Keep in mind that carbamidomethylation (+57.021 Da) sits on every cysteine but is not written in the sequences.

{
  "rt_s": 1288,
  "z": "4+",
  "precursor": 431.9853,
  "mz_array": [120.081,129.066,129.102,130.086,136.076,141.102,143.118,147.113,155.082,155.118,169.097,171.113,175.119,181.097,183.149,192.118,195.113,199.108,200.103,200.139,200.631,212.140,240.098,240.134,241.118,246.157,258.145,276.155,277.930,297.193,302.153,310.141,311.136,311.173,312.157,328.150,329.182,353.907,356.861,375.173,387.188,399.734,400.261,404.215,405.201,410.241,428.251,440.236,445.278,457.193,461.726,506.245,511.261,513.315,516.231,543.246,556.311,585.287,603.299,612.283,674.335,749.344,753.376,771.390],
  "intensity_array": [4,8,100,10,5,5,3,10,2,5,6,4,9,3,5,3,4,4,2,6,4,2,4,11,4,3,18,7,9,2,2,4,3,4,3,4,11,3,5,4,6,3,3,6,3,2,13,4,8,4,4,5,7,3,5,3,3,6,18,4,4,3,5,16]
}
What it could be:
1. KEAVQQAAKPAPTEEK [very strong]
Modified residues: none
Chemical formula: C74H125N21O26
Calculated monoisotopic mass: 1723.9105 Da
Share of listed intensity explained: 62%
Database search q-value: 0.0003
Observed mass: 1723.912 Da
Fragment ions: 129.102 = y1-H2O, 130.086 = y1-NH3, 147.113 = y1, 240.134 = b2-H2O, 241.118 = b2-NH3, 258.145 = b2, 276.155 = y2, 297.193 = internal-AKP, 302.153 = y5 2+, 310.141 = internal-PTE-H2O, 311.173 = b3-H2O, 312.157 = b3-NH3, 328.150 = internal-PTE, 329.182 = b3, 387.188 = y3-H2O, 405.201 = y3, 410.241 = b4-H2O, 428.251 = b4, 457.193 = internal-PTEE, 506.245 = y4, 556.311 = b5, 585.287 = y5-H2O, 603.299 = y5, 674.335 = y6, 753.376 = y7-H2O, 771.390 = y7

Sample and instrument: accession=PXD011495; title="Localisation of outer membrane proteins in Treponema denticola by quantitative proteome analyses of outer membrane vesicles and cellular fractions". Origin (species): Treponema denticola ATCC 35405. Experimental condition: strain: ATCC 35405. Digested with trypsin. Spectra were acquired by HCD fragmentation; the instrument was Q Exactive.